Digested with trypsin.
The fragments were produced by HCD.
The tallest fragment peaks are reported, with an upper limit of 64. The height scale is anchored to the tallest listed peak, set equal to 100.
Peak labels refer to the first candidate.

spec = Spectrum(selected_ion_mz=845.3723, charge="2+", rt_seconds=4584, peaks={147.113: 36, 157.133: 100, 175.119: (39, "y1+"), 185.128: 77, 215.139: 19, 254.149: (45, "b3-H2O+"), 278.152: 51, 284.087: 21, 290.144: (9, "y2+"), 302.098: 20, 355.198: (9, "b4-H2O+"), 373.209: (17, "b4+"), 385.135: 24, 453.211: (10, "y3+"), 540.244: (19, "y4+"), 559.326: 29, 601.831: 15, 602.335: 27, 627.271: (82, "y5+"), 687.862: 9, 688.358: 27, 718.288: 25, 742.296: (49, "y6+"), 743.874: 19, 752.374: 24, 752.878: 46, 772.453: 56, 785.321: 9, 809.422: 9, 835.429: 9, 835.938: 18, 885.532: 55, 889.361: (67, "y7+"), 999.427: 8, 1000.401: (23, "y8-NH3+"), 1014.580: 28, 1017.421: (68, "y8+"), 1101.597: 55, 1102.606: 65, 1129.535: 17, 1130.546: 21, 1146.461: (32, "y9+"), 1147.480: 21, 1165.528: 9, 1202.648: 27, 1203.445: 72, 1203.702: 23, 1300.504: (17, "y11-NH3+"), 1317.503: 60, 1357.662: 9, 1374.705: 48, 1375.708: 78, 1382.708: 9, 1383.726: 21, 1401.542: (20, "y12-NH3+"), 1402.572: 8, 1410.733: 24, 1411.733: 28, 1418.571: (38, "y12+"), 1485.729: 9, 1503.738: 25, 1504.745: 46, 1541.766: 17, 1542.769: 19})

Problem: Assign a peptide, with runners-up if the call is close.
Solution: GTLTNGEQFDSSYDR
Probability correct: 0.99
Probably mixed in: ALEGDTSEIGRPAIMK, 2+, precursor 844.44. Ions: 147.113 = y1+, 185.128 = b2+, 278.152 = y2+, 559.326 = y5+, 885.532 = y8+, 1101.597 = y10+, 1129.535 = b11+, 1202.648 = y11+, 1374.705 = y13+, 1503.738 = y14+